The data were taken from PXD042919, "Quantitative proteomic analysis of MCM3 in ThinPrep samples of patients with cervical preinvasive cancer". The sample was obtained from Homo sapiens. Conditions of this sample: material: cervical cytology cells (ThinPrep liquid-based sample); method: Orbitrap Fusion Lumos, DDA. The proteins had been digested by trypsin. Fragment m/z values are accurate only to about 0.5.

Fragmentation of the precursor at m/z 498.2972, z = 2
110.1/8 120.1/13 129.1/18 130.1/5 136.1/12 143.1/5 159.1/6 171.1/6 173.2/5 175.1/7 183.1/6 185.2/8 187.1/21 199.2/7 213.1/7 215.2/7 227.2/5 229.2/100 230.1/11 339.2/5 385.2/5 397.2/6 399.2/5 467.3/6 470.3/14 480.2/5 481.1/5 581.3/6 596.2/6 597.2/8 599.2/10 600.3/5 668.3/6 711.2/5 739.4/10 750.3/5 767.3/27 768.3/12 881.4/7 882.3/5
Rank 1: VSNKGLPAPI (prob. 0.60); something else (prob. 0.40)
Fragment annotation: 159.1 -> a2; 187.1 -> b2; 229.2 -> y2; 397.2 -> y4; 581.3 -> b6-H2O; 599.2 -> b6; 600.3 -> b6 isotope; 668.3 -> a7; 739.4 -> a8; 750.3 -> b8-NH3; 767.3 -> b8; 768.3 -> b8 isotope